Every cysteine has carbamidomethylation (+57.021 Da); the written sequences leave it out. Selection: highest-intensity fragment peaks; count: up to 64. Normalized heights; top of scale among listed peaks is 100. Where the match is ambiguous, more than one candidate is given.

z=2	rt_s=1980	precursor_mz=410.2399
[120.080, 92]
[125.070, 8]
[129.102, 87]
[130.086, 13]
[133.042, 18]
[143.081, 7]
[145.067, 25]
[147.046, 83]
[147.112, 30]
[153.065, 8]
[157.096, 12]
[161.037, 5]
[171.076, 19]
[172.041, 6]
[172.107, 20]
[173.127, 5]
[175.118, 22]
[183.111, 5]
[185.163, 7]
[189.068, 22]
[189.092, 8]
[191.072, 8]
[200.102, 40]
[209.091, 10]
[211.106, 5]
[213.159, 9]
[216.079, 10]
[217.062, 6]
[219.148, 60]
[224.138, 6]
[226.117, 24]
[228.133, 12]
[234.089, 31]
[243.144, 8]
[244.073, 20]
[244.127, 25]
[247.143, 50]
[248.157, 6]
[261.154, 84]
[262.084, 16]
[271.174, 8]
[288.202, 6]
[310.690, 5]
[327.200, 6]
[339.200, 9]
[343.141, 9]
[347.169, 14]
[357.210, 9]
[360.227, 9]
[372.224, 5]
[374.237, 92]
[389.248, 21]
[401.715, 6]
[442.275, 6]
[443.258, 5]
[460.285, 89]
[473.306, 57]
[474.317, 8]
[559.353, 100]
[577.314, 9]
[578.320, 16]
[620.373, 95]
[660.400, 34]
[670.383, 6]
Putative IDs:
  (+43.01)-GVFVLNK | high
Mods: carbamylation on the N-terminus; Monoisotopic mass: 818.4650 Da; Precursor mass error: +0.3 ppm; Share of listed intensity explained: 44%; Bonds covered: 6 of 6; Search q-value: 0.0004; Residues whose order the peaks leave open: none
Assigned peaks: 120.080 F immonium, 129.102 y1-H2O, 130.086 y1-NH3, 147.112 y1, 172.107 a2, 200.102 b2, 243.144 y2-H2O, 244.127 y2-NH3, 261.154 y2, 310.690 y5^2+, 327.200 VLN internal, 347.169 b3, 357.210 y3-NH3, 360.227 y6^2+, 374.237 y3, 473.306 y4, 620.373 y5

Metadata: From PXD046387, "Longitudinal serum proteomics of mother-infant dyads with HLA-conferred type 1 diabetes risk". This sample is of Homo sapiens origin. Conditions of this sample: material: serum; clinical group: HLA-conferred type 1 diabetes risk; time: time of delivery. Digestion was done with trypsin. The spectra come from Q Exactive HF, and fragmentation was by HCD.